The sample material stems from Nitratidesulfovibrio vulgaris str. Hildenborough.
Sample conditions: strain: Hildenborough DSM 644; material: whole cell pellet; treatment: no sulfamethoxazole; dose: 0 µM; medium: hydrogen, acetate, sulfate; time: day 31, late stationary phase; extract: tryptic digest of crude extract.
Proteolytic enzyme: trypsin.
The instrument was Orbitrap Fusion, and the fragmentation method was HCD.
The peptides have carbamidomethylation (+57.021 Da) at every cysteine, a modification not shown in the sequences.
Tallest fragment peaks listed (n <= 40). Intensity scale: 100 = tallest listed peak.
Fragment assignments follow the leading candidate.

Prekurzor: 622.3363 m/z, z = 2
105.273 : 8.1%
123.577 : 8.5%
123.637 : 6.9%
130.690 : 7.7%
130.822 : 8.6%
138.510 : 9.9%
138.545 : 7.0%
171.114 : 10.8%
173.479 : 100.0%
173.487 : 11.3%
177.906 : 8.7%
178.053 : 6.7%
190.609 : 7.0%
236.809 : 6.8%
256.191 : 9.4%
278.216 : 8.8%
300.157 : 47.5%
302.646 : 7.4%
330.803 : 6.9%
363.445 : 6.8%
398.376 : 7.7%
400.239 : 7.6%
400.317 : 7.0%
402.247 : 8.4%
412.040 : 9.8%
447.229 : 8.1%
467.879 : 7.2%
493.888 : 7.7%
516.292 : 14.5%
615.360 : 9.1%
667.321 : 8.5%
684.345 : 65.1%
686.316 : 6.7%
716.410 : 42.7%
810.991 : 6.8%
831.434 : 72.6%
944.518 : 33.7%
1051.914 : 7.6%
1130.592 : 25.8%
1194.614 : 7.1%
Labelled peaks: 402.247 -> y3 +LNR | 516.292 -> y4 +N | 615.360 -> y5 +V | 716.410 -> y6 +T | 831.434 -> y7 +D | 944.518 -> y8 +L | 1130.592 -> y10 +GE | 171.114 -> b2 +LG | 300.157 -> b3 +E
Peptide call: LGELDTVNLNR
Assignment confidence: 99%
Modifications: none; Formula: C52H90N16O19; Bonds covered: 8 of 10; Residues the ladder does not order: L9-R11